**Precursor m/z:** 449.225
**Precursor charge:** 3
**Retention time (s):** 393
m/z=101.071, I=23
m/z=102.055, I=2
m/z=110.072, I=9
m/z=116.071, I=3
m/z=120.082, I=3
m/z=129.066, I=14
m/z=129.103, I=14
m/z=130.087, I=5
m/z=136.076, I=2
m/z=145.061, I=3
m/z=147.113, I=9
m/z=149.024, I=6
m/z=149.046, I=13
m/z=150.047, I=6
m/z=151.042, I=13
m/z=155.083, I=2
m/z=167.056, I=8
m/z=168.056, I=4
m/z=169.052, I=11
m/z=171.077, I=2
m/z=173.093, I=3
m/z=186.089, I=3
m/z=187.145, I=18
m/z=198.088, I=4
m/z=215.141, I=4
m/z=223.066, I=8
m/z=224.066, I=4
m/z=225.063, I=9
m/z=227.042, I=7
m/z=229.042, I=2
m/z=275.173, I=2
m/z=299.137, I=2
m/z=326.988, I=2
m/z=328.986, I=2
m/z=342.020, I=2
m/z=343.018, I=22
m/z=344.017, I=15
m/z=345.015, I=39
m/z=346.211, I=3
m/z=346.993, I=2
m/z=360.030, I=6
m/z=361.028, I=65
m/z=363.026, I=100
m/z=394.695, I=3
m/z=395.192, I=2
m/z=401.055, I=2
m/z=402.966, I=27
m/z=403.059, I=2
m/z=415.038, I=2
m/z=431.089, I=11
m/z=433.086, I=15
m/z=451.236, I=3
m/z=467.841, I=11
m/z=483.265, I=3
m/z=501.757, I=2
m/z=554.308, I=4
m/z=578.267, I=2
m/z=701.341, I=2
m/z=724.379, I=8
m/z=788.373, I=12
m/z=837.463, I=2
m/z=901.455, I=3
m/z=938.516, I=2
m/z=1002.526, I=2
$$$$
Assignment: GAGSATLSM[Oxidation]AHAGAK [0.99]
Theoretical neutral mass: 1344.6456 Da
Backbone bonds with an ion: 11 of 14
Peptide ends: one end was not made by the enzyme
Order not shown by the fragments: G1-A2, S4-A5, G13-A14
Annotated peaks:
147.113 y1
275.173 y3
346.211 y4
483.265 y5
554.308 y6
701.341 y7
788.373 y8
394.695 y8(2+)
901.455 y9
451.236 y9(2+)
501.757 y10(2+)
129.066 b2
186.089 b3
129.103 y1-H2O
130.087 y1-NH3
724.379 y8-CH4SO
837.463 y9-CH4SO
101.071 a2
110.072 imm(H)

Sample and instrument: Taxon: Saccharomyces cerevisiae. Conditions of this sample: material: mitochondria; genotype: wild type; method: Orbitrap Exploris 480, DDA positive mode. The peptides result from digestion with trypsin. How were the ions fragmented? By HCD.